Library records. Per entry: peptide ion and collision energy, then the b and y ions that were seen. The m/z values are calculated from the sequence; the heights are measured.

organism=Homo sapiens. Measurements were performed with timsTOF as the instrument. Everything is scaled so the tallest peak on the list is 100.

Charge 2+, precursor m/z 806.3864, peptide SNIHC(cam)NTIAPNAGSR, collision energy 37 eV
672.342 100 [y7];
1160.548 87 [y11];
319.172 71 [y3];
612.256 69 [b5];
827.346 62 [b7];
452.225 55 [b4];
1011.468 50 [b9];
1297.607 50 [y12];
601.305 46 [y6];
726.299 42 [b6];
886.474 36 [y9];
940.431 32 [b8];
785.426 24 [y8];
1000.517 21 [y10]

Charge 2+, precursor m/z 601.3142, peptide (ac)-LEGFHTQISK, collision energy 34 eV
576.335 100 [y5];
475.287 43 [y4];
917.484 33 [y8];
713.394 31 [y6];
855.400 30 [b7];
626.293 29 [b5];
347.229 27 [y3];
285.145 24 [b2];
968.484 21 [b8];
1055.516 21 [b9];
342.166 20 [b3];
1046.526 19 [y9];
234.145 18 [y2];
727.341 15 [b6];
860.462 14 [y7]

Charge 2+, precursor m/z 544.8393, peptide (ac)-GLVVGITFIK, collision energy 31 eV
411.260 100 [b4];
581.366 89 [b6];
407.265 61 [y3];
777.487 49 [y7];
942.566 47 [b9];
678.419 47 [y6];
468.282 43 [b5];
829.482 43 [b8];
682.413 38 [b7]

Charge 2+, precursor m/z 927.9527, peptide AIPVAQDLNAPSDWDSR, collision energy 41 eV
580.345 100 [b6];
452.287 99 [b5];
377.178 95 [y3];
933.406 88 [y8];
862.369 87 [y7];
282.181 82 [b3];
1047.449 58 [y9];
381.250 54 [b4];
993.536 50 [b10];
1474.656 50 [y13];
1275.560 48 [y11];
695.372 45 [b7];
808.456 42 [b8];
765.316 41 [y6];
1593.754 41 [b15];
1670.777 39 [y15];
1478.727 37 [b14];
563.257 30 [y4];
1160.533 28 [y10];
922.499 27 [b9];
1403.619 26 [y12]

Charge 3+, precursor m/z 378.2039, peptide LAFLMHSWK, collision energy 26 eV
401.207 100 [y6++];
420.224 61 [y3];
557.283 59 [y4];
333.192 55 [y2];
948.476 46 [y7];
688.324 35 [y5];
801.408 19 [y6]